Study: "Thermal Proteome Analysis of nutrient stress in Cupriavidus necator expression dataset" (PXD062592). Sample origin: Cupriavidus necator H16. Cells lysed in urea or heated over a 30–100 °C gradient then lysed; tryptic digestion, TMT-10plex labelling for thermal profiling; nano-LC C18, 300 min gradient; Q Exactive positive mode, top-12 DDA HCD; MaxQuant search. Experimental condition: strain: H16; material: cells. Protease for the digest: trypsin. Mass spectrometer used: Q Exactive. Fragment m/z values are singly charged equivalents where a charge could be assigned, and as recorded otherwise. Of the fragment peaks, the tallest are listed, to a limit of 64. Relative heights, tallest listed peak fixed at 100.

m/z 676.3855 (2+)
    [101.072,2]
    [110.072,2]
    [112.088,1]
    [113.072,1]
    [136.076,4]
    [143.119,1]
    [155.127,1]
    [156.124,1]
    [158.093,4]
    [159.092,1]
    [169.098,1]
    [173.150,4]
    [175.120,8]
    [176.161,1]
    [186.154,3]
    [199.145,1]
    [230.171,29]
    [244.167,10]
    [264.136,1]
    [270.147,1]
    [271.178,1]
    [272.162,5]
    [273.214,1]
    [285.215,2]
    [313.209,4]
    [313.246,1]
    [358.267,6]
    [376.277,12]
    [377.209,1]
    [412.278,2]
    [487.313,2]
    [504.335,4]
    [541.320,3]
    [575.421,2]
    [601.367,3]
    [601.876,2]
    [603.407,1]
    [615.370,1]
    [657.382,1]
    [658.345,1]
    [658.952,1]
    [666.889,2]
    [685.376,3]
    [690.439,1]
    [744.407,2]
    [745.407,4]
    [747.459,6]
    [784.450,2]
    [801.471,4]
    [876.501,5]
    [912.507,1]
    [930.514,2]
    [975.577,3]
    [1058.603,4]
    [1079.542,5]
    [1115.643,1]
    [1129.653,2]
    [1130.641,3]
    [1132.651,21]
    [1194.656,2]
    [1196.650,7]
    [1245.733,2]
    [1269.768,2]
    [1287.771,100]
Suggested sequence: (+229.16)-M(+15.99)VEGSVQK(+229.16) [very likely, 90%]
PTMs: a TMT 6/10/11-plex tag on the N-terminus, oxidation on M1 and a TMT 6/10/11-plex tag on K8; Chemical formula: C52[13C]8H104N12[15N]2O18S; Explained intensity: 26%; Bonds covered: 7 of 7; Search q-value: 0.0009; Protein: Elongation factor Ts (tsf, Q0KA17); Position in protein: 221-228; Measured neutral mass: 1350.756 Da; Residues whose order the peaks leave open: none
Peak annotations: whole tag (230.171) | y(1) (376.277) | y(5) (747.459) | y(1)-H2O (358.267) | y(6) (876.501) | y(2) (504.335) | b(3)-CH4SO (541.320) | b(5)-CH4SO (685.376) | y(7) (975.577) | imm Q (101.072) | b(2)-CH4SO (412.278) | y(2)-NH3 (487.313) | b(6)-CH4SO (784.450) | b(1) (377.209) | y(3) (603.407) | b(7)-CH4SO (912.507) | y(4) (690.439)